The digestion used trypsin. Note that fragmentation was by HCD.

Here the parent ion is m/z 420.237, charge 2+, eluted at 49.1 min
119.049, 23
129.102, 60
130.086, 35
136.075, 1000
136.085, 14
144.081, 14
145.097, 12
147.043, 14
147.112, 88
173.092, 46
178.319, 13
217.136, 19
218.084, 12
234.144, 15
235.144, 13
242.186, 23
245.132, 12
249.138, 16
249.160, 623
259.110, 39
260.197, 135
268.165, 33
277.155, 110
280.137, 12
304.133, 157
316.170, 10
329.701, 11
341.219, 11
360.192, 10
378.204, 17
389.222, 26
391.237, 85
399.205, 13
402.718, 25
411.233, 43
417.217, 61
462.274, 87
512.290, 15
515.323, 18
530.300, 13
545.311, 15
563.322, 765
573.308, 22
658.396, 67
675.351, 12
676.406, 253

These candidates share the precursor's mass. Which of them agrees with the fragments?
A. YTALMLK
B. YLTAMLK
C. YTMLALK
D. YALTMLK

B; YLTAMLK. Matched b and y ion counts: 4 for A, 8 for B, 3 for C and 4 for D.

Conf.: 0.99
Explained peaks:
y1-H2O: 129.102
y1-NH3: 130.086
imm(Y): 136.075
int(TA-CO): 145.097
y1: 147.112
int(TA): 173.092
int(ML-CO): 217.136
y2-H2O: 242.186
int(ML): 245.132
a2: 249.160
y2: 260.197
b2: 277.155
int(TAM): 304.133
int(AML): 316.170
y6-H2O 2+: 329.701
b3-H2O: 360.192
b3: 378.204
y3: 391.237
p-H2O 2+: 411.233
int(LTAM): 417.217
y4: 462.274
y5-H2O: 545.311
y5: 563.322
y6-H2O: 658.396
b6-H2O: 675.351
y6: 676.406